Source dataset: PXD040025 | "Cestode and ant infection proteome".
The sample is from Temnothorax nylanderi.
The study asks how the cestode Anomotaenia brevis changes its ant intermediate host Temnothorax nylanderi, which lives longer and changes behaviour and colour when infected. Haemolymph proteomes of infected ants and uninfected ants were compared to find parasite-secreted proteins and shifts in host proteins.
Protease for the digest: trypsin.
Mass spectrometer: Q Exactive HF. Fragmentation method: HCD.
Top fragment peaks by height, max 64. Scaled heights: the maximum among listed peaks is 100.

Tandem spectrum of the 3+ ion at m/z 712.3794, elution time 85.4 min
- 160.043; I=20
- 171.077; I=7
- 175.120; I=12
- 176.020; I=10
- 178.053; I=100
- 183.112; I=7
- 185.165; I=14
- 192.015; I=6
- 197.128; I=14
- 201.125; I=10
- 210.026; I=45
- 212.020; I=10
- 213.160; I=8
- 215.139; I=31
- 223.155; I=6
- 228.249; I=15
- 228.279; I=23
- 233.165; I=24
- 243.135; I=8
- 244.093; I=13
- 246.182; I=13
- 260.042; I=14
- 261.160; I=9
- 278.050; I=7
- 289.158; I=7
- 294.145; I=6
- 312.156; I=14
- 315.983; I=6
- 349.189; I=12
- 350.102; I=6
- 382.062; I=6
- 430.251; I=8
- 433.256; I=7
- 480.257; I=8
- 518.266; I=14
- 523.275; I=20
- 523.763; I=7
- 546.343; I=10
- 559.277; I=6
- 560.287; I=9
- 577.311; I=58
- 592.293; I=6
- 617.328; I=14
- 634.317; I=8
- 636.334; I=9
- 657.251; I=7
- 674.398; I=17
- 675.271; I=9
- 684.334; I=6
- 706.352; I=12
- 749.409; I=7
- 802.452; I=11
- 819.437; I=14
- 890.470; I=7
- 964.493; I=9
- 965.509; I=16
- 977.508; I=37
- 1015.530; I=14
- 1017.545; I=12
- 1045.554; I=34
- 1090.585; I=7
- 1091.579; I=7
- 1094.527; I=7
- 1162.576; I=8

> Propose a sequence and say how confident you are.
{"RLYLQQNEISALEPGTFR": 0.99}

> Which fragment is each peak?
y5	577.311
y9	977.508
b8	1045.554
b8(2+)	523.275
b5	674.398
y7	819.437
a8	1017.545
y1	175.120
y6	706.352
b6	802.452
b4	546.343
y5-NH3	560.287
y4	480.257
y10 13C	1091.579
y10	1090.585
y5(2+)	289.158
y8	890.470
b3	433.256

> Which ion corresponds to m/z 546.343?
Assignment for m/z 546.343: b4, i.e. the first 4 residues (RLYL), charge 1+.

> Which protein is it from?
Leucine-rich repeat transmembrane neuronal protein 4-like (LOC112468627, A0A6J1RFX9, Temnothorax curvispinosus), residues 247 to 264.

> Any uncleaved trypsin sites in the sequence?
Yes, 1: after R1.

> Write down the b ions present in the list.
b3, b4, b5, b6 and b8.